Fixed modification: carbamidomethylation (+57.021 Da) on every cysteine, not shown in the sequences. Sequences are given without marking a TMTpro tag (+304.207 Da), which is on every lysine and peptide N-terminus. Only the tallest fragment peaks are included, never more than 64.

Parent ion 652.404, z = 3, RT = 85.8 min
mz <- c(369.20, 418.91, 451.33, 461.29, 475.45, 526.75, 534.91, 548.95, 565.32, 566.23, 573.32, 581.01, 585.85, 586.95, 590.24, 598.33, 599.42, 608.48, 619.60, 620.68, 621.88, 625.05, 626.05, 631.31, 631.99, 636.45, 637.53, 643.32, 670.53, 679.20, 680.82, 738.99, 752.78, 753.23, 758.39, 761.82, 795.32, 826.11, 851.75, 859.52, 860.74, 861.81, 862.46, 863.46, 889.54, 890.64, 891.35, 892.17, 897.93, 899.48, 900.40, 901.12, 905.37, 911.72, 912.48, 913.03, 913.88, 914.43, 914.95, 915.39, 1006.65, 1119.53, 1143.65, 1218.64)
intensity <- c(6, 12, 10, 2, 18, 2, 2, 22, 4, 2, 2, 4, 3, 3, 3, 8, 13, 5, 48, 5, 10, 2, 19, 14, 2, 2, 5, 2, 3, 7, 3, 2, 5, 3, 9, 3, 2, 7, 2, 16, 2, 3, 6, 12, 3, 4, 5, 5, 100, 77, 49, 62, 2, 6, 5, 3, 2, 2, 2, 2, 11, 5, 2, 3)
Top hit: KVLFTCFK (prob. 99%)
Elemental formula: C74[13C]21H154N14[15N]6O20S
Explained intensity: 19%
Cleavages seen: 7 of 7
Peak annotations:
m/z 548.95: b4++
m/z 475.45: b3++
m/z 859.52: y4
m/z 599.42: b5++
m/z 418.91: b2++
m/z 1006.65: y5
m/z 451.33: y1
m/z 758.39: y3
m/z 598.33: y2
m/z 1119.53: y6
m/z 1218.64: y7

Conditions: Sample organism: Mus musculus. Sample conditions: material: retina; mixed conditions: nine mouse strains at 4, 12 and 18 months, both sexes, plus pooled carrier channel. Peptides were produced with trypsin as the protease. Setup: Orbitrap Eclipse, CID. The fragment scans are low resolution (about ±0.5 m/z).